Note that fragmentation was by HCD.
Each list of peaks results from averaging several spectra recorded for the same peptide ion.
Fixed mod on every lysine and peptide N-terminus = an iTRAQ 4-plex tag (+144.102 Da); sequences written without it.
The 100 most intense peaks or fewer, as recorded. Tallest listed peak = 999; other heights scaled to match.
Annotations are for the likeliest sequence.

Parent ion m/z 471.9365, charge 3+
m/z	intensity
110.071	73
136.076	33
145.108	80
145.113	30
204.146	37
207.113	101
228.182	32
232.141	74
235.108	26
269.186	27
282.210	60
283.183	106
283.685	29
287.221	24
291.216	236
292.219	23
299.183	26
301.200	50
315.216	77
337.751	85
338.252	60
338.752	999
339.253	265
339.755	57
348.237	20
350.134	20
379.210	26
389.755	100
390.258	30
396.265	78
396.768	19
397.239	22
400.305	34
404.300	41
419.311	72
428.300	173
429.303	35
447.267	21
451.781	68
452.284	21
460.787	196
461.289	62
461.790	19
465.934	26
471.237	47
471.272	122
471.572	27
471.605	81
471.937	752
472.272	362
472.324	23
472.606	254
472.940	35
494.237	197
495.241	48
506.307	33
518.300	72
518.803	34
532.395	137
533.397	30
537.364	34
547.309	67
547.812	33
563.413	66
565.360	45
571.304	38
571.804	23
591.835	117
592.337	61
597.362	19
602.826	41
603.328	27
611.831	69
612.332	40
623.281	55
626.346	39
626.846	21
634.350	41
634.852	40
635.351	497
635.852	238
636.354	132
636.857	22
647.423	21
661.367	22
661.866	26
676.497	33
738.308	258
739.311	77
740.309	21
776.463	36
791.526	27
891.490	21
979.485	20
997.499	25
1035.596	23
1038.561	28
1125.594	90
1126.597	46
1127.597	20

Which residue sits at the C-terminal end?
Residue: lysine (K).

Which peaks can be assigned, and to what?
338.752  y3²⁺
471.937  precursor³⁺
472.272  precursor³⁺ isotope
339.253  y3²⁺ isotope
738.308  b5
472.606  precursor³⁺ 2nd isotope
291.216  y1
494.237  b3
460.787  y5²⁺
591.835  y7²⁺
145.108  cleaved tag
396.265  y4²⁺
739.311  b5 isotope
232.141  b1
518.300  y6²⁺
451.781  y5-H2O²⁺
563.413  y2
461.289  y5²⁺ isotope
592.337  y7²⁺ isotope
282.210  y2²⁺
339.755  y3²⁺ 2nd isotope
623.281  b4
495.241  b3 isotope
204.146  a1
472.940  precursor³⁺ 3rd isotope
518.803  y6²⁺ isotope
676.497  y3
791.526  y4
465.934  precursor-H2O³⁺
379.210  b2
292.219  y1 isotope
1035.596  y6
740.309  b5 2nd isotope
452.284  y5-H2O²⁺ isotope
461.790  y5²⁺ 2nd isotope
396.768  y4²⁺ isotope

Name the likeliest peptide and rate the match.
SFDEDIKK [99%]

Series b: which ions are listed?
b1, b2, b3, b4 and b5.

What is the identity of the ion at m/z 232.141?
m/z 232.141 is identified as b1, representing the first residue (S), charge 1+.

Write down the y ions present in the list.
y1, y2, y3, y4, y5, y6 and y7.